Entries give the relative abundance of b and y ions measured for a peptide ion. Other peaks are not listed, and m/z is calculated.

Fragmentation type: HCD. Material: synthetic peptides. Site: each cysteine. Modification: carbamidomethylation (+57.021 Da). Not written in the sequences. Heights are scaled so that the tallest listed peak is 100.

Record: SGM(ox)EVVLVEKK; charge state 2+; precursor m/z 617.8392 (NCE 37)
145.061 16 b_2
147.113 43 y_1
275.208 85 y_2
292.096 51 b_3
404.250 51 y_3
421.139 49 b_4
503.319 52 y_4
520.207 24 b_5
616.403 68 y_5
619.276 9 b_6
715.471 100 y_6
732.360 5 b_7
814.540 53 y_7
831.428 4 b_8
943.582 48 y_8
1090.618 5 y_9

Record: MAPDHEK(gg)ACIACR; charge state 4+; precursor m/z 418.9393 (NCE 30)
175.119 14 y_1
203.085 15 b_2
203.597 3 y_3++
260.139 1 y_4++
335.150 37 y_2
340.154 4 y_5++
406.187 100 y_3
423.190 1 b_10+++
490.891 6 y_11+++
496.742 5 y_7++
514.570 2 y_12+++
519.271 39 y_4
629.793 5 y_9++
669.800 1 b_11++
679.301 31 y_5
687.306 5 y_10++
735.832 5 y_11++
750.339 14 y_6
992.476 1 y_7
1121.519 1 y_8

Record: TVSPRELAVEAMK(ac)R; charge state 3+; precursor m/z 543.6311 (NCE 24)
175.119 2 y_1
201.123 12 b_2
274.155 2 y_4++
288.155 1 b_3
345.224 2 y_2
388.210 2 y_6++
427.740 3 b_8++
476.265 6 y_3
477.274 2 b_9++
541.796 2 b_10++
547.302 14 y_4
670.352 1 b_6
671.369 12 y_11++
676.345 17 y_5
714.885 100 y_12++
764.419 3 y_13++
775.413 4 y_6
783.436 2 b_7
846.450 1 y_7
854.473 12 b_8
953.541 6 b_9

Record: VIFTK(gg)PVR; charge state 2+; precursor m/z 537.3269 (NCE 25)
175.119 4 y_1
213.160 37 b_2
307.193 1 y_4++
357.716 5 y_5++
360.228 6 b_3
371.240 18 y_3
431.251 76 y_6++
461.276 2 b_4
487.793 11 y_7++
613.378 11 y_4
703.414 5 b_5
714.426 27 y_5
861.494 100 y_6
899.535 1 b_7
974.578 3 y_7

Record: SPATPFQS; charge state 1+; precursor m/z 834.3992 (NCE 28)
185.092 6 b_2
234.108 21 y_2
256.129 6 b_3
357.177 21 b_4
381.177 5 y_3
478.230 100 y_4
579.277 20 y_5
601.298 8 b_6
729.357 12 b_7

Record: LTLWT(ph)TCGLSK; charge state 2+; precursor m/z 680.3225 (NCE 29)
147.113 19 y_1
215.139 100 b_2
234.145 20 y_2
514.302 10 b_4
516.715 22 y_8++
564.281 20 y_5
573.257 26 y_9++
665.329 32 y_6
846.343 40 y_7
1032.422 46 y_8
1145.506 34 y_9

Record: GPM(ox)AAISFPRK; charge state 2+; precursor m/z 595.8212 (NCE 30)
147.113 15 y_1
155.081 12 b_2
302.117 24 b_3
303.214 1 y_2
373.154 30 b_4
400.267 24 y_3
444.191 43 b_5
518.784 9 y_9++
547.335 24 y_4
557.275 18 b_6
567.310 24 y_10++
634.367 100 y_5
644.307 4 b_7
747.451 93 y_6
791.376 2 b_8
818.488 71 y_7
889.525 72 y_8
1036.561 18 y_9
1044.530 1 b_10

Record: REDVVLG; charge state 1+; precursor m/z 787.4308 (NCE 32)
286.151 14 b_2
401.178 100 b_3
500.246 26 b_4
599.315 14 b_5
712.399 14 b_6

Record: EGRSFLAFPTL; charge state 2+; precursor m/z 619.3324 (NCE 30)
132.102 2 y_1
233.150 12 y_2
330.202 67 y_3
343.172 1 b_3
381.201 3 b_7++
454.735 3 b_8++
477.271 8 y_4
577.273 1 b_5
690.357 7 b_6
761.394 34 b_7
908.462 100 b_8
1106.563 1 b_10

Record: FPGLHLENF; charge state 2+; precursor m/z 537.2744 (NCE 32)
166.086 85 y_1
245.128 17 b_2
276.650 1 b_5++
280.129 45 y_2
302.150 6 b_3
333.192 6 b_6++
397.713 20 b_7++
409.172 6 y_3
415.234 3 b_4
454.735 30 b_8++
463.740 100 y_8++
522.256 5 y_4
552.293 40 b_5
659.315 20 y_5
665.377 29 b_6
772.399 3 y_6
794.420 52 b_7
829.420 38 y_7
908.462 48 b_8
926.473 80 y_8

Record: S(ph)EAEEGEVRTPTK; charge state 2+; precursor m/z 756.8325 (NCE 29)
147.113 16 y_1
248.160 4 y_2
297.048 12 b_2
345.213 36 y_3
368.085 25 b_3
444.251 5 y_8++
446.261 20 y_4
497.128 7 b_4
508.772 21 y_9++
573.293 50 y_10++
602.362 36 y_5
608.812 100 y_11++
673.333 51 y_12++
701.430 44 y_6
830.473 14 y_7
887.495 96 y_8
1016.537 69 y_9
1067.404 9 b_9
1145.580 57 y_10
1168.452 13 b_10
1216.617 9 y_11
1366.552 5 b_12

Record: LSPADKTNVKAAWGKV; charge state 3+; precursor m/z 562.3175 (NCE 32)
118.086 11 y_1
201.123 38 b_2
246.181 16 y_2
303.203 16 y_3
380.229 3 y_7++
429.763 3 y_8++
489.282 15 y_4
537.309 3 y_10++
560.319 13 y_5
601.356 15 y_11++
631.356 26 y_6
658.870 23 y_12++
694.388 41 y_13++
720.386 3 b_14++
742.915 100 y_14++
759.451 16 y_7
786.431 21 y_15++
972.562 5 y_9
1073.610 7 y_10